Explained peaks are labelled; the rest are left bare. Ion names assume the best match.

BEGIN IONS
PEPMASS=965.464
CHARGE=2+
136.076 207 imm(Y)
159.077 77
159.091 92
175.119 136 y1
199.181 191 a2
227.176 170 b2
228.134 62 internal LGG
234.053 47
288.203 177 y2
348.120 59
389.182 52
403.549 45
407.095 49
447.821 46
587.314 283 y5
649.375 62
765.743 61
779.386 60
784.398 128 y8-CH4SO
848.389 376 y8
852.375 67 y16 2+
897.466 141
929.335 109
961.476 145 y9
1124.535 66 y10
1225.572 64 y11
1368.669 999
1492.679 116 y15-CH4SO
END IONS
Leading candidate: LLFGGGC(cam)TYLGGM(ox)PSDIR, probable, 90%
Molecular formula: C84H132N22O26S2
Monoisotopic mass: 1928.9125 Da
Intensity explained: 54%
Bond coverage: 8 of 17
Order not shown by the fragments: F3-C7, G11-M13, P14-D16

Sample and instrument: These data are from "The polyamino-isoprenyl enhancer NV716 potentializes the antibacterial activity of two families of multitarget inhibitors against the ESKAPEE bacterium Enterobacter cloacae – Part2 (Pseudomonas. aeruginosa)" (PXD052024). Source organism: Pseudomonas aeruginosa BWHPSA046. Sample details: strain: PAO1; material: total cell lysate; extract: streptavidin enrichment of desthiobiotin-clicked proteins. Proteolytic enzyme: trypsin. Which instrument? Q Exactive Plus. The software merged each recognised isotope cluster into one peak at charge 1.